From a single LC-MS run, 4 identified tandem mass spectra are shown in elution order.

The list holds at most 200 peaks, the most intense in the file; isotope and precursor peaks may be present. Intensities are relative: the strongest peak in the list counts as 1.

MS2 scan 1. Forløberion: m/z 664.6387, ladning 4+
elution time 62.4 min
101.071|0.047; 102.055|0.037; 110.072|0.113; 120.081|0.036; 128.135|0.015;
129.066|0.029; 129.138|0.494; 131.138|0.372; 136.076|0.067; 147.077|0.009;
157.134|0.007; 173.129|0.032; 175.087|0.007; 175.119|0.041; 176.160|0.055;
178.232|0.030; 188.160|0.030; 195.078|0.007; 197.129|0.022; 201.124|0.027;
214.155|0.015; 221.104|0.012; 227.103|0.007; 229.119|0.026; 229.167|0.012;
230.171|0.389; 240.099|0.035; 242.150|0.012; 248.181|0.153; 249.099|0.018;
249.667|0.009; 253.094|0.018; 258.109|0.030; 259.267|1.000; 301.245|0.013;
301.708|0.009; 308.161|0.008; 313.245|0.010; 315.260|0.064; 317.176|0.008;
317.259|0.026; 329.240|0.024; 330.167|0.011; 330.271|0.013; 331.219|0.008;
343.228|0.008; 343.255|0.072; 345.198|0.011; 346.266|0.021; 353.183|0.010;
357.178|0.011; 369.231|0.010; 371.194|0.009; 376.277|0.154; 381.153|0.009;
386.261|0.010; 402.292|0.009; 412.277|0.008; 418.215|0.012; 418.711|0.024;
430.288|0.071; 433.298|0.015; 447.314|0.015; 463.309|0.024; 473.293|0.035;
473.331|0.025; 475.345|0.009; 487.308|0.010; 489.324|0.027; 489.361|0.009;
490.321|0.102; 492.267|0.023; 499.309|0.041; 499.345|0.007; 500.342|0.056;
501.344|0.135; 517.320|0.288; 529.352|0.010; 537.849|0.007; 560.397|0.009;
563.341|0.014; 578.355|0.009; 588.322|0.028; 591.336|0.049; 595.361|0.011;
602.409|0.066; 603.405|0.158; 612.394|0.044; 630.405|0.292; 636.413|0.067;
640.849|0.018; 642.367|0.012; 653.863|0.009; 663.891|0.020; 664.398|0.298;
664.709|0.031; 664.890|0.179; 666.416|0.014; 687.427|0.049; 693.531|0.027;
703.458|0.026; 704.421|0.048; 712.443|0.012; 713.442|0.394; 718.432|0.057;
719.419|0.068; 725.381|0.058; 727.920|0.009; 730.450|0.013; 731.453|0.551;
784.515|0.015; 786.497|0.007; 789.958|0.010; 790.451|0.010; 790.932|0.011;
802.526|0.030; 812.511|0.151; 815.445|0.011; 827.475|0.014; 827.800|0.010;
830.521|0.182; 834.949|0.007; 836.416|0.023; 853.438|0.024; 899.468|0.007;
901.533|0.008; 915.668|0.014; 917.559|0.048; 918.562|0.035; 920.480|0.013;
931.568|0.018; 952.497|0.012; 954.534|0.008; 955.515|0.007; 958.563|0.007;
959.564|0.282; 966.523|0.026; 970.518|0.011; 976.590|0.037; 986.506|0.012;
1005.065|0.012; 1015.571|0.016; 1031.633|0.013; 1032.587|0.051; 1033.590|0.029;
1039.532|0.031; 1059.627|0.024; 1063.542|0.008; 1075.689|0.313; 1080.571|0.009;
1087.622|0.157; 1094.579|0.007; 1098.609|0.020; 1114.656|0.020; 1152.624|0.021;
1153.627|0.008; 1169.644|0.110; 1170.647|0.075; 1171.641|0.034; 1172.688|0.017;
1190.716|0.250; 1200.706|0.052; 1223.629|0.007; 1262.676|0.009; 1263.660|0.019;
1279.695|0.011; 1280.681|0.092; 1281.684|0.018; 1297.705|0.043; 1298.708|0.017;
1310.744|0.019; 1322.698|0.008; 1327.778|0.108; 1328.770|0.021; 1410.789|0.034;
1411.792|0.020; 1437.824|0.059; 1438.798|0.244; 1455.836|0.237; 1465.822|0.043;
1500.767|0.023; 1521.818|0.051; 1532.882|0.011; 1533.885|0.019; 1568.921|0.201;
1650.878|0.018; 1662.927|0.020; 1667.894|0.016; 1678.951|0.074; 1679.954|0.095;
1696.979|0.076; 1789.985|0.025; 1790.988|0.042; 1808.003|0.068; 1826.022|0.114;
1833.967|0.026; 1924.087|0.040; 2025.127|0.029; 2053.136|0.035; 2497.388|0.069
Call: (tmt)-LSSITVEQIQHDK(tmt)DLNK(tmt)
Certainty: 99%
Assignments: y1 at 376.277, y2 at 490.321, y3 at 603.405, y4 at 718.432, y5 at 1075.689, y6 at 1190.716, y7 at 1327.778, y8 at 1455.836, y9 at 1568.921, y10 at 1696.979, y11 at 1826.022, y12^3+ at 642.367, b1 at 343.255, b2 at 430.288, b3 at 517.320, b4 at 630.405, b5 at 731.453, b6 at 830.521, b7 at 959.564, b8 at 1087.622, b9 at 1200.706, b11 at 1465.822, b12^2+ at 790.932, b14 at 2053.136, y2-17 at 473.293, y8-18 at 1437.824, y8-17 at 1438.798, y8-18^2+ at 719.419, y10-17 at 1679.954, y11-18 at 1808.003, y12-17^2+ at 954.534, y13-17^2+ at 1005.065, b2-18 at 412.277, b3-18 at 499.309, b4-18 at 612.394, b5-18 at 713.442, b6-18 at 812.511, b10-18 at 1310.744, a1 at 315.260, a2 at 402.292, a3 at 489.324, a4 at 602.409, a5 at 703.458, a6 at 802.526, a7 at 931.568, a8 at 1059.627, internal-SI-28 at 173.129, internal-SI at 201.124, internal-QI-28 at 214.155, internal-VE at 229.119, internal-EQ-18 at 240.099, internal-QI at 242.150, internal-HD at 253.094, internal-EQ at 258.109, internal-TVE at 330.167, internal-EQI-18 at 353.183, internal-VEQ at 357.178, internal-EQI at 371.194, internal-QHD at 381.153, internal-DK(tmt)D at 588.322, internal-HDK(tmt)D at 725.381, imm. Q at 101.071, imm. E at 102.055, imm. H at 110.072, tag ion at 230.171, tag reporter at 128.135, tag reporter at 129.138, tag reporter at 131.138

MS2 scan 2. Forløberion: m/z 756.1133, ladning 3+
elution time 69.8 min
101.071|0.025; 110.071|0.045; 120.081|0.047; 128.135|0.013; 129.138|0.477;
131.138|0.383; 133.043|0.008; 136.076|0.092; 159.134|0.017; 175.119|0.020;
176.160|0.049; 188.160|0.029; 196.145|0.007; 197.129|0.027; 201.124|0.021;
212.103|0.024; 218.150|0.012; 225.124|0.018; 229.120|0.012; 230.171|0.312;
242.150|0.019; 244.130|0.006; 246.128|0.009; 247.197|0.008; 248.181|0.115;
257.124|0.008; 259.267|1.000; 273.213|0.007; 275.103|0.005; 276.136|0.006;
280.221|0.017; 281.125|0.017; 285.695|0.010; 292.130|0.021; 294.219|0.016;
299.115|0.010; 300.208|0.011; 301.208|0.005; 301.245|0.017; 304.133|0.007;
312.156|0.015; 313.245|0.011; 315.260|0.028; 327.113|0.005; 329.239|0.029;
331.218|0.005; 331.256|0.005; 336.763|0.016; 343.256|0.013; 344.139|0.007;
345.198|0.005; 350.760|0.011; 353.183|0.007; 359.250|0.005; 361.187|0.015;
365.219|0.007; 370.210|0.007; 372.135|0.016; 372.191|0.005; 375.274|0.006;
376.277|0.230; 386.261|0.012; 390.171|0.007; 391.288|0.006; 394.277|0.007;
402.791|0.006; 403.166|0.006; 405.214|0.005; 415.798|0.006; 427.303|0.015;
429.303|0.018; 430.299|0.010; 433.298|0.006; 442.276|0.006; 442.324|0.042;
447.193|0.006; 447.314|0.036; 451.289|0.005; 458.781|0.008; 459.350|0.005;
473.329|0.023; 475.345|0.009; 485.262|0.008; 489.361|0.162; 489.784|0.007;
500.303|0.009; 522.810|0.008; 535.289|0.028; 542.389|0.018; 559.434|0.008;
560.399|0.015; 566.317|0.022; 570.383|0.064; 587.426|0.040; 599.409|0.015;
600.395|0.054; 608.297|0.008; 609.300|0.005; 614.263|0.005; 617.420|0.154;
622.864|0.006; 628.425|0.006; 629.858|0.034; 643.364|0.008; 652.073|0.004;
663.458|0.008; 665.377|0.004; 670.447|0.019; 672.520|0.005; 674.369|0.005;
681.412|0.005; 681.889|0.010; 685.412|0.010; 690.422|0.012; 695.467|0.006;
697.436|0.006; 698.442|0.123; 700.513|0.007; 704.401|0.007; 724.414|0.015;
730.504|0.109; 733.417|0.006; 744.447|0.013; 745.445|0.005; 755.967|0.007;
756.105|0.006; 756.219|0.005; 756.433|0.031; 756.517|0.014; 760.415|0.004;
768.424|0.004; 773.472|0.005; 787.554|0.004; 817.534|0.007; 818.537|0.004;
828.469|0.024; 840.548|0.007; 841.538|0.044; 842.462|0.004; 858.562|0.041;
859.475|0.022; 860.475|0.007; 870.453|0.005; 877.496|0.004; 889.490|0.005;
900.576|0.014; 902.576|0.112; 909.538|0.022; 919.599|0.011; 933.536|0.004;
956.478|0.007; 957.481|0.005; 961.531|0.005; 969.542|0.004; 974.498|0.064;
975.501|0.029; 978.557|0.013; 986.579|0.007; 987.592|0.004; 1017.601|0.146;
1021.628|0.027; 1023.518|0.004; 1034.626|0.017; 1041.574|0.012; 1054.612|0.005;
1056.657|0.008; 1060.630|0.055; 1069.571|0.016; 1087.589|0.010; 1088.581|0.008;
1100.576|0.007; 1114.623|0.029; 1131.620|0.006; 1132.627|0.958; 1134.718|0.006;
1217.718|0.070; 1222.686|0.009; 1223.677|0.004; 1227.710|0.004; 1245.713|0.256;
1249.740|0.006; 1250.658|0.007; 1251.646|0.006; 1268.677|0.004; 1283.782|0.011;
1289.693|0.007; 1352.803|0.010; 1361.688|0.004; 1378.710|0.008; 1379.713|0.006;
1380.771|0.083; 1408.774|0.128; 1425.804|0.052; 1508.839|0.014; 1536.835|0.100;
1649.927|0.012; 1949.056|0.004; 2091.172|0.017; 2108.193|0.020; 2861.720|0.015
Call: (tmt)-K(tmt)ISDDDLYQLQLK(tmt)
Certainty: 99%
Assignments: y1 at 376.277, y2 at 489.361, y3 at 617.420, y4 at 730.504, y5 at 858.562, y6 at 1021.628, y7 at 1134.718, y8 at 1249.740, b1 at 587.426, b1^2+ at 294.219, b2 at 700.513, b2^2+ at 350.760, b3^2+ at 394.277, b4 at 902.576, b5 at 1017.601, b6 at 1132.627, b7 at 1245.713, b8 at 1408.774, b9 at 1536.835, b10 at 1649.927, b11^2+ at 889.490, y1-17 at 359.250, y3-18 at 599.409, y3-17 at 600.395, y5-17 at 841.538, y9-17^2+ at 674.369, b5-18^2+ at 500.303, b6-18 at 1114.623, b7-18 at 1227.710, b9-17^2+ at 760.415, a1 at 559.434, a2 at 672.520, a7 at 1217.718, a9 at 1508.839, internal-IS at 201.124, internal-DL at 229.120, internal-QL at 242.150, internal-YQ at 292.130, internal-QLQ at 370.210, internal-LYQ at 405.214, imm. Q at 101.071, imm. Y at 136.076, tag ion at 230.171, tag reporter at 128.135, tag reporter at 129.138, tag reporter at 131.138

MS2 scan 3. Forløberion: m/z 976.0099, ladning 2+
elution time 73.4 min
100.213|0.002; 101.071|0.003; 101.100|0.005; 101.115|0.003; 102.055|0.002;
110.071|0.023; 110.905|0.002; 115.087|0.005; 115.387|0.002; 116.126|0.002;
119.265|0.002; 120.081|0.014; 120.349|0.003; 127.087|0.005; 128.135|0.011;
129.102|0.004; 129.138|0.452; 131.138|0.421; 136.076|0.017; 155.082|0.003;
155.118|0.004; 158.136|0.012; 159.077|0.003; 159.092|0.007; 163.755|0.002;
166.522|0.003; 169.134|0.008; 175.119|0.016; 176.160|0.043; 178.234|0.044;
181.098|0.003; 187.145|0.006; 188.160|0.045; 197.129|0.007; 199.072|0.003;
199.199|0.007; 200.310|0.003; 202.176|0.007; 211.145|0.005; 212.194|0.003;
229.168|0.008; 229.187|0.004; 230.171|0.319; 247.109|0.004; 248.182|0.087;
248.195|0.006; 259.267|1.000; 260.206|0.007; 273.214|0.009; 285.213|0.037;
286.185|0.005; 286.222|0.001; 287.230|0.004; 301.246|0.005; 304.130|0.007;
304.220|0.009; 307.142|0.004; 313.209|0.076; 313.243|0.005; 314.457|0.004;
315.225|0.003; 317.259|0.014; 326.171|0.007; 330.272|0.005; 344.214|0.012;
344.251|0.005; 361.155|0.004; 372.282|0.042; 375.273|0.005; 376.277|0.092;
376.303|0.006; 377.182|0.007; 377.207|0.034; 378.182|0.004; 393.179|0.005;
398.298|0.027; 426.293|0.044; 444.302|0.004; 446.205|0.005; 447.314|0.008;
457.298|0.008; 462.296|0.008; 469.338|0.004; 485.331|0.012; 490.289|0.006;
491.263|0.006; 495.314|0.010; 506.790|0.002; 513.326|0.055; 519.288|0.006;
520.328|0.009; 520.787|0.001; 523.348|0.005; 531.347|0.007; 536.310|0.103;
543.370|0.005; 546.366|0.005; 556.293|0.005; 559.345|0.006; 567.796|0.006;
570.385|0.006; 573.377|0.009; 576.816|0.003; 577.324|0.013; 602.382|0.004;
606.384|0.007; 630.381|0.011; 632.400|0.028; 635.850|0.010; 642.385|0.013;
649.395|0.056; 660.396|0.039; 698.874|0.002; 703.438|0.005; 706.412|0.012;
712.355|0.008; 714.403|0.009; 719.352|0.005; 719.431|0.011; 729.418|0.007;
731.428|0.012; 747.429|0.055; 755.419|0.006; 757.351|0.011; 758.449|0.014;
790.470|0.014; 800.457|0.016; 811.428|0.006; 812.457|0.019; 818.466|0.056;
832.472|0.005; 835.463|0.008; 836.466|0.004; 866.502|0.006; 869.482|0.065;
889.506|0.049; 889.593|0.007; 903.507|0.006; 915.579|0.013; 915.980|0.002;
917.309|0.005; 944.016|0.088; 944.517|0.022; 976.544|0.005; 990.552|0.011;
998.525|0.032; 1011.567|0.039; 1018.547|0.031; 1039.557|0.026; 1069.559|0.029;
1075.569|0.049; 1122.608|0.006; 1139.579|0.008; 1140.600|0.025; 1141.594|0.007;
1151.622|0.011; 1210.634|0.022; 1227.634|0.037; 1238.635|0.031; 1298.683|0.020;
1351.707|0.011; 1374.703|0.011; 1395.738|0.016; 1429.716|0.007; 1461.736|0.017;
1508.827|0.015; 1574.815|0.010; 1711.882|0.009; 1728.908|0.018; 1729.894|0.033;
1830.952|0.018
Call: (tmt)-M(ox)ISFSAAEGYIC(cam)K(tmt)
Certainty: 99%
Assignments: y1 at 376.277, y2 at 536.310, y3 at 649.395, y4 at 812.457, y5 at 869.482, y6 at 998.525, y7 at 1069.559, y8 at 1140.600, y9 at 1227.634, y10 at 1374.703, y11 at 1461.736, y12 at 1574.815, b1 at 377.207, b2 at 490.289, b3 at 577.324, b5 at 811.428, b9 at 1139.579, y2-17 at 519.288, b2-64 at 426.293, b3-64 at 513.326, b4-64 at 660.396, b5-64 at 747.429, b6-64 at 818.466, b7-64 at 889.506, b8-64 at 1018.547, b9-64 at 1075.569, b10-64 at 1238.635, a2 at 462.296, precursor-64^2+ at 944.016, imm. E at 102.055, imm. F at 120.081, imm. Y at 136.076, tag ion at 230.171, tag reporter at 128.135, tag reporter at 129.138, tag reporter at 131.138, precursor-64^2+ isotope at 944.517, y8 isotope at 1141.594

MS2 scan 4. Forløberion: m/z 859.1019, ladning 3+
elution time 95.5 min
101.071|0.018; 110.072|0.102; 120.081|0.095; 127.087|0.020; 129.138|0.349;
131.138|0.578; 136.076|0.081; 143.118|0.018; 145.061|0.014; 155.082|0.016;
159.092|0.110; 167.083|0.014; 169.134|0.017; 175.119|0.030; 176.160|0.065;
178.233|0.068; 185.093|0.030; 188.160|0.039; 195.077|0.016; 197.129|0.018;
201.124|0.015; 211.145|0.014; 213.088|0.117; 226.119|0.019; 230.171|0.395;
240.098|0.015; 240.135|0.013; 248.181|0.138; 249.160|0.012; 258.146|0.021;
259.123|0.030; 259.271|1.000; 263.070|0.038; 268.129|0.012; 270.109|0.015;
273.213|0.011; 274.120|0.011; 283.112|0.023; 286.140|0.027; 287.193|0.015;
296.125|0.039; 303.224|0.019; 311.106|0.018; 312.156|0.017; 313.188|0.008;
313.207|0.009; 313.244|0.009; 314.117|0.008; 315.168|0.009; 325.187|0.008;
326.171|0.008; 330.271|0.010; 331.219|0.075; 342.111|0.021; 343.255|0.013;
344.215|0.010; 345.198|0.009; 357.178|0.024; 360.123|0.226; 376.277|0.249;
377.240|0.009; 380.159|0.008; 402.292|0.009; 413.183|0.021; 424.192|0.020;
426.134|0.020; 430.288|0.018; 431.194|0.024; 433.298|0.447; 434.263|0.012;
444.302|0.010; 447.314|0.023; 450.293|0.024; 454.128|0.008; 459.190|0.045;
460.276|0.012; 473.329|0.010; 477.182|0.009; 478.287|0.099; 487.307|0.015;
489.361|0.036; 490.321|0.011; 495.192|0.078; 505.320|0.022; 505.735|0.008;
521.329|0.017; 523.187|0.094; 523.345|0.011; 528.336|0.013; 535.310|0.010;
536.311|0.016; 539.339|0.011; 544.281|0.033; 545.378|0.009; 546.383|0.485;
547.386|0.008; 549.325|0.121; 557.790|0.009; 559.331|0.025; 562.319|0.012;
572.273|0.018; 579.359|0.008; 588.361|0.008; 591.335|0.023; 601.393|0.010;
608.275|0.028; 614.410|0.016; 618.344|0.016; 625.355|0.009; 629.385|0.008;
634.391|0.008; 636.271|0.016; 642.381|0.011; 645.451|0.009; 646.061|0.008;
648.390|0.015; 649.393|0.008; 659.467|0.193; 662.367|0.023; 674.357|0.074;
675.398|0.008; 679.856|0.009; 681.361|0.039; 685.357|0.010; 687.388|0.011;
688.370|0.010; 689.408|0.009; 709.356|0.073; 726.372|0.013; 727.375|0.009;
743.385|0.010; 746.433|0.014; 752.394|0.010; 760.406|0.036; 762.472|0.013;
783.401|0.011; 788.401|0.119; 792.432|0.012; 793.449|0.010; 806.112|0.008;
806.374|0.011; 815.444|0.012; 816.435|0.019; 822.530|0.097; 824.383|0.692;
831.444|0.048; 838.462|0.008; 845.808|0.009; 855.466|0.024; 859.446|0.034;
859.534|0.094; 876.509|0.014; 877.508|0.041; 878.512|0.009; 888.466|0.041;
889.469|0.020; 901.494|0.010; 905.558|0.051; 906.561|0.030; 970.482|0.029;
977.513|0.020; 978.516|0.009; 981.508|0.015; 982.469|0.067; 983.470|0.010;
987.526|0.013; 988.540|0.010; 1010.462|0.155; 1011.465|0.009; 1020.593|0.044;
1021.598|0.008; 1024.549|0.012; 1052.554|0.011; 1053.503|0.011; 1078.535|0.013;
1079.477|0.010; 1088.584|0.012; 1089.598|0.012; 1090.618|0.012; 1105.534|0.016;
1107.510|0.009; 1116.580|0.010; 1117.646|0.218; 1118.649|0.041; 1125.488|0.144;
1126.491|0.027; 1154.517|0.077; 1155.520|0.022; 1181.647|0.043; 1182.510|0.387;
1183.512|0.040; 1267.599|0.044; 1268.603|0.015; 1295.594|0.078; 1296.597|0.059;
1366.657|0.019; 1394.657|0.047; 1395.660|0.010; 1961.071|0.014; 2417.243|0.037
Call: (tmt)-TFAC(cam)DWDGIVPDM(ox)YILGK(tmt)
Certainty: 99%
Assignments: y1 at 376.277, y2 at 433.298, y3 at 546.383, y4 at 659.467, y5 at 822.530, y8 at 1181.647, b1 at 331.219, b2 at 478.287, b3 at 549.325, b4 at 709.356, b5 at 824.383, b6 at 1010.462, b7 at 1125.488, b8 at 1182.510, b9 at 1295.594, b10 at 1394.657, y7-64 at 1020.593, y8-64 at 1117.646, b2-18 at 460.276, b5-18 at 806.374, a1 at 303.224, a2 at 450.293, a3 at 521.329, a4 at 681.361, a6 at 982.469, a8 at 1154.517, a9 at 1267.599, internal-VP-28 at 169.134, internal-PD-28 at 185.093, internal-VP at 197.129, internal-PD at 213.088, internal-DM(ox) at 263.070, internal-M(ox)Y-28 at 283.112, internal-DGI at 286.140, internal-M(ox)Y at 311.106, internal-VPD at 312.156, internal-PDM(ox) at 360.123, internal-M(ox)YI at 424.192, internal-DM(ox)Y at 426.134, internal-VPDM(ox) at 459.190, internal-PDM(ox)Y at 523.187, internal-PDM(ox)YI at 636.271, imm. F at 120.081, imm. Y at 136.076, imm. W at 159.092, tag ion at 230.171, tag reporter at 129.138, tag reporter at 131.138, y3 isotope at 547.386, a6 isotope at 983.470, b6 isotope at 1011.465, y7-64 isotope at 1021.598, y8-64 isotope at 1118.649, b7 isotope at 1126.491, a8 isotope at 1155.520, b8 isotope at 1183.512, a9 isotope at 1268.603, b9 isotope at 1296.597, b10 isotope at 1395.660
Likely co-fragmented peptide: (tmt)-GTFIIDPDGVIQTVEINAGGIGR, charge 3, m/z 857.81; its peaks: y1 at 175.119, b3 at 535.310, b4 at 648.390, b6 at 876.509, b8 at 1088.584

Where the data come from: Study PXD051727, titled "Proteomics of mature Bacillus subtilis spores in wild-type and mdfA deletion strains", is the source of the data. The sample originates from Bacillus subtilis PY79. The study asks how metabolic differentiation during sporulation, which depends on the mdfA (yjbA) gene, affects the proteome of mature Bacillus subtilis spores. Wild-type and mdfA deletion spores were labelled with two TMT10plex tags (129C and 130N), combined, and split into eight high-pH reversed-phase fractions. Experimental condition: strain: PY79; material: mature spores; extract: high pH reversed-phase peptide fraction; fraction: 5. Enzymatic digestion was performed using trypsin. MS used: Orbitrap Fusion.